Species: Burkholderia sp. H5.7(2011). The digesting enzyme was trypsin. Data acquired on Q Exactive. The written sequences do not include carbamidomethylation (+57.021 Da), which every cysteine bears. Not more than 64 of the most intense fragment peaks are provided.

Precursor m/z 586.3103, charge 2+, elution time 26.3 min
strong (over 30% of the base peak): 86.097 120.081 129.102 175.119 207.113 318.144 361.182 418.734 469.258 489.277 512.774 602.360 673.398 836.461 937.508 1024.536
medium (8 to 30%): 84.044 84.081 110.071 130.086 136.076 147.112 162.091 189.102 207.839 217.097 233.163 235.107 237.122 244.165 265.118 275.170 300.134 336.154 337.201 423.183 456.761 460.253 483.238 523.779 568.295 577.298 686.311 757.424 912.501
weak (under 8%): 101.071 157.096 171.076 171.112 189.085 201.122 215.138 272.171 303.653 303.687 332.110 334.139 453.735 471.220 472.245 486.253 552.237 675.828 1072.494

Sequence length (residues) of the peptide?
Length: 10 residues.

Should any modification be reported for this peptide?
The answer is no.

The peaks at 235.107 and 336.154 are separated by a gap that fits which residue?
That is a gap of 101.047, so it matches threonine (T) (residue mass 101.048).

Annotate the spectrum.
y1 at 175.119, y3 at 361.182, y4 at 489.277, y5 at 602.360, y6 at 673.398, y6 2+ at 337.201, y7 at 836.461, y7 2+ at 418.734, y8 at 937.508, y8 2+ at 469.258, y9 at 1024.536, y9 2+ at 512.774, b2 at 235.107, b3 at 336.154, y4-NH3 at 472.245, y8-H2O 2+ at 460.253, b2-H2O at 217.097, b3-H2O at 318.144, a2 at 207.113, prec-H2O 2+ at 577.298, internal ST-H2O at 171.076, internal ST at 189.085, internal TY-CO at 237.122, internal TY at 265.118, E-H2O immonium at 84.044, K-NH3 immonium at 84.081, L/I immonium at 86.097, F immonium at 120.081, Y immonium at 136.076

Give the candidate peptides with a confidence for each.
FSTYAIKGER, probability 0.99

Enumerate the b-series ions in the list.
b2 and b3.

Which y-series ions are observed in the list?
y1, y3, y4, y5, y6, y7, y8 and y9.

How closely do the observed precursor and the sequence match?
A theoretical m/z of 586.3089 puts the error at +2.3 ppm.